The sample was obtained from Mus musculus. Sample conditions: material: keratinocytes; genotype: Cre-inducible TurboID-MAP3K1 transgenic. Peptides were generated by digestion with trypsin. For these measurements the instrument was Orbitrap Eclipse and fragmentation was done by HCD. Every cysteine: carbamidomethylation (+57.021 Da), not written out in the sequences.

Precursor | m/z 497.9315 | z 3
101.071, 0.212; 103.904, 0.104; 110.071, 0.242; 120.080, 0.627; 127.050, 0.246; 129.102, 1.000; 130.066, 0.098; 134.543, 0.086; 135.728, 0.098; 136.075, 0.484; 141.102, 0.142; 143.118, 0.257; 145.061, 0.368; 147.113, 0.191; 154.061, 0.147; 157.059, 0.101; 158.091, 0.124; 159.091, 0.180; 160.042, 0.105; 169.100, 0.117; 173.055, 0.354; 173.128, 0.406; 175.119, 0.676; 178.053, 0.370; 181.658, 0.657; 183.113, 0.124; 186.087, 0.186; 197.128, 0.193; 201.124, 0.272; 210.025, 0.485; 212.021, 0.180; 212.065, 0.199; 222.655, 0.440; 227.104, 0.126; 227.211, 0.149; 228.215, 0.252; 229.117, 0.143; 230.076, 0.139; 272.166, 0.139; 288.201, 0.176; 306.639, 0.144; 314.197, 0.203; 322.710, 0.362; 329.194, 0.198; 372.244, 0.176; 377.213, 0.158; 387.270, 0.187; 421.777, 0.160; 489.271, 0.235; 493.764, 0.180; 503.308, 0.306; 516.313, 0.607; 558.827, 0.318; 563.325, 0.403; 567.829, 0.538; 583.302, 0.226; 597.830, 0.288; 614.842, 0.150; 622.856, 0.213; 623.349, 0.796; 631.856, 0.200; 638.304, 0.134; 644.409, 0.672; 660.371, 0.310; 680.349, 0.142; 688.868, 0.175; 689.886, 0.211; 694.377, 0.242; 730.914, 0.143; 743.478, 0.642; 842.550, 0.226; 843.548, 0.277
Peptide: DGGQEYVVKEVLR (very high)
PTMs: none
Elemental formula: C65H106N18O22
Error: -0.2 ppm
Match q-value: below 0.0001
From protein: Periplakin (Ppl, Q9R269)
Position in protein: 985-997
Observed mass: 1490.773 Da
Residues whose order the peaks leave open: none
Identified fragments: 101.07 [immonium Q], 136.08 [immonium Y], 145.06 [a2], 158.09 [y1-17], 173.06 [b2], 175.12 [y1], 186.09 [int GQ], 201.12 [int EV-28], 212.07 [b3-18], 229.12 [int EV], 230.08 [b3], 288.20 [y2], 314.20 [y5-17(2+)], 322.71 [y5(2+)], 372.24 [y6(2+)], 387.27 [y3], 421.78 [y7(2+)], 503.31 [y8(2+)], 516.31 [y4], 558.83 [y9-18(2+)], 567.83 [y9(2+)], 622.86 [y10-18(2+)], 623.35 [y10-17(2+)], 631.86 [y10(2+)], 644.41 [y5], 660.37 [y11(2+)], 688.87 [y12(2+)], 743.48 [y6], 842.55 [y7]